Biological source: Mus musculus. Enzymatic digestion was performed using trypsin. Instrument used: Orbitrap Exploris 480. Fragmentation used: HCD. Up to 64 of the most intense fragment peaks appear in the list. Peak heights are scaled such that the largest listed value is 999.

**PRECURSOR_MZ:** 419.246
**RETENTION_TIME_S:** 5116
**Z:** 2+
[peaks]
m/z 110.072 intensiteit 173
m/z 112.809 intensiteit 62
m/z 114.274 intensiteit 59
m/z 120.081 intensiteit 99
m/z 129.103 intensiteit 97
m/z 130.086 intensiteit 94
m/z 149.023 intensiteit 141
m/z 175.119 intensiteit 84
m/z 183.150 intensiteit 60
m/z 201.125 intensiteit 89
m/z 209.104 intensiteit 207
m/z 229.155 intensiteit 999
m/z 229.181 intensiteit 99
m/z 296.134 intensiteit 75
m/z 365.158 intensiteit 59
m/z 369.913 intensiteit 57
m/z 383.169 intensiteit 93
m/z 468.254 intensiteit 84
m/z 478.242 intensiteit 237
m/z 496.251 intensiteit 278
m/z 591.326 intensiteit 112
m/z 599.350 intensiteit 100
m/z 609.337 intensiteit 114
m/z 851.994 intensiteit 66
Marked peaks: 110.072 (imm(H)) | 201.125 (int. SI) | 209.104 (b2) | 229.155 (y2) | 296.134 (b3) | 365.158 (b4-H2O) | 383.169 (b4) | 468.254 (a5) | 478.242 (b5-H2O) | 496.251 (b5) | 591.326 (b6-H2O) | 609.337 (b6)
Peptide matches:
1. HASSILPI 99%
Mods: none | Formula: C38H64N10O11 | Share of listed intensity explained: 71% | Bond coverage: 5 of 7